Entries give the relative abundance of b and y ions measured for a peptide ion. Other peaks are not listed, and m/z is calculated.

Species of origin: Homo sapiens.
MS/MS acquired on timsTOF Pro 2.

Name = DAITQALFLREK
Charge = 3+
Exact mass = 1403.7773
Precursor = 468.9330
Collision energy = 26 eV
MZ	Int.	label
300.155	455	b3
432.257	355	y3
438.769	425	y7^2+
502.798	445	y8^2+
545.341	420	y4
553.322	999	y9^2+
565.322	425	b10^2+
600.299	320	b6
609.864	824	y10^2+
645.382	564	y11^2+
692.409	579	y5
805.493	395	y6
876.530	749	y7
1004.589	235	y8
//

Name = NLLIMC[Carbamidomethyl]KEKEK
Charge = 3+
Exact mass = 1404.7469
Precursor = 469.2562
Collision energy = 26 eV
MZ	Int.	label
276.155	337	y2
341.218	248	b3
404.250	149	y3
411.213	432	y6^2+
476.733	723	y7^2+
533.275	570	y8^2+
533.293	999	y4
589.817	627	y9^2+
646.359	517	y10^2+
661.388	273	y5
821.419	305	y6
952.459	460	y7
1065.543	244	y8
1130.606	78	b9
//

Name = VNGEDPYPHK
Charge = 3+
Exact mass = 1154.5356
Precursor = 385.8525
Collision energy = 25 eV
MZ	Int.	label
284.172	326	y2
321.174	628	y5^2+
381.224	999	y3
400.183	473	b4
544.288	465	y4
641.341	828	y5
756.367	355	y6
885.410	208	y7
942.432	188	y8
//

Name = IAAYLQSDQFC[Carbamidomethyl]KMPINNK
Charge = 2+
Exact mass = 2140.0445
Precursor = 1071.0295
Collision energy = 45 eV
MZ	Int.	label
419.229	652	b4
585.336	69	y5
862.430	576	b8
990.489	999	b9
1151.570	548	y9
1556.724	257	b13
//

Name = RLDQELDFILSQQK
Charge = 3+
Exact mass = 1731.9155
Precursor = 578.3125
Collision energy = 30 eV
MZ	Int.	label
378.206	378	b6^2+
385.219	150	b3
403.230	165	y3
435.719	523	b7^2+
490.262	335	y4
509.254	215	b8^2+
513.278	130	b4
565.796	255	b9^2+
603.346	999	y5
642.321	579	b5
716.430	60	y6
755.405	197	b6
863.499	156	y7
870.432	646	b7
978.525	185	y8
1017.500	92	b8
1130.584	159	b9
//

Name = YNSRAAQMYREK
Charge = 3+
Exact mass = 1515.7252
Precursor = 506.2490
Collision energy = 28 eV
MZ	Int.	label
427.713	422	y6^2+
592.284	437	b5
595.320	327	y4
620.317	521	y10^2+
677.338	999	y11^2+
726.360	437	y5
791.379	408	b7
925.456	345	y7
//

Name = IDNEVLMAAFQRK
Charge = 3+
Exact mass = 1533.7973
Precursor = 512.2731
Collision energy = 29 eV
MZ	Int.	label
343.161	823	b3
426.231	689	y7^2+
431.272	894	y3
472.204	591	b4
578.341	436	y4
596.829	640	y10^2+
649.378	605	y5
653.850	999	y11^2+
684.356	492	b6
711.364	436	y12^2+
720.415	584	y6
851.456	612	y7
964.540	535	y8
//

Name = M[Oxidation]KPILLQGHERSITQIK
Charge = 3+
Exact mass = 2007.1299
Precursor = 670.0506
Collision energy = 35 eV
MZ	Int.	label
489.303	280	y4
556.315	610	y9^2+
648.855	587	y11^2+
705.397	338	y12^2+
761.939	268	y13^2+
818.481	284	y14^2+
867.007	999	y15^2+
874.977	431	b15^2+
931.055	264	y16^2+
1034.582	264	b9
1168.643	237	y10
1409.786	144	y12
//

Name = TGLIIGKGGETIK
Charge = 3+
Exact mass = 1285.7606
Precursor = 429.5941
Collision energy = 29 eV
MZ	Int.	label
366.716	497	y7^2+
385.245	256	b4
395.227	907	y8^2+
399.248	376	b9^2+
451.769	425	y9^2+
490.287	569	y4
508.311	608	y10^2+
547.309	743	y5
564.853	695	y11^2+
604.330	999	y6
732.425	545	y7
789.446	405	y8
902.531	902	y9
926.531	232	b10
1015.615	111	y10
//

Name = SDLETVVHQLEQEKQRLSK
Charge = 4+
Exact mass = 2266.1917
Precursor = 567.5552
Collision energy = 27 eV
MZ	Int.	label
445.193	812	b4
693.889	552	y11^2+
762.418	354	y12^2+
811.952	999	y13^2+
912.010	947	y15^2+
1258.711	104	y10
//

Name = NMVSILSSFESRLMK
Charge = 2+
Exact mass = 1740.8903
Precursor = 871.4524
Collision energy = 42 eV
MZ	Int.	label
246.091	999	b2
345.159	849	b3
432.191	679	b4
545.275	421	b5
547.338	428	y4
634.370	557	y5
658.359	272	b6
745.391	734	b7
763.413	788	y6
832.423	625	b8
910.482	659	y7
979.492	741	b9
997.514	496	y8
1084.546	856	y9
1197.630	639	y10
1310.714	476	y11
1397.746	306	y12
1496.814	224	y13
//

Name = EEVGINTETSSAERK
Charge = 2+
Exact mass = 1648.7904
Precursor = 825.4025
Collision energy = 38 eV
MZ	Int.	label
415.182	999	b4
528.266	605	b5
677.358	935	y6
743.357	825	b7
872.400	312	b8
907.448	321	y8
973.447	760	b9
1008.496	238	y9
1122.539	348	y10
//

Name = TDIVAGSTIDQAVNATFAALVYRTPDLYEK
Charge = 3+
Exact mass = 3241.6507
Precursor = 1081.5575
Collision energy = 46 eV
MZ	Int.	label
217.082	49	b2
330.166	702	b3
429.234	637	b4
439.219	500	y3
500.271	543	b5
552.303	263	y4
557.293	851	b6
644.325	571	b7
667.330	582	y5
698.877	637	y11^2+
745.373	401	b8
764.383	373	y6
843.448	428	y14^2+
858.457	241	b9
929.491	412	y16^2+
986.512	527	y17^2+
1036.047	999	y18^2+
1071.565	675	y19^2+
1101.542	511	b11
1135.594	434	y20^2+
1184.595	324	y9
1193.108	439	y21^2+
1249.650	724	y22^2+
1271.648	192	b13
1283.663	49	y10
1288.671	450	b25^2+
1300.174	593	y23^2+
1372.201	642	y25^2+
1407.719	653	y26^2+
1456.728	269	b15
1457.253	324	y27^2+
//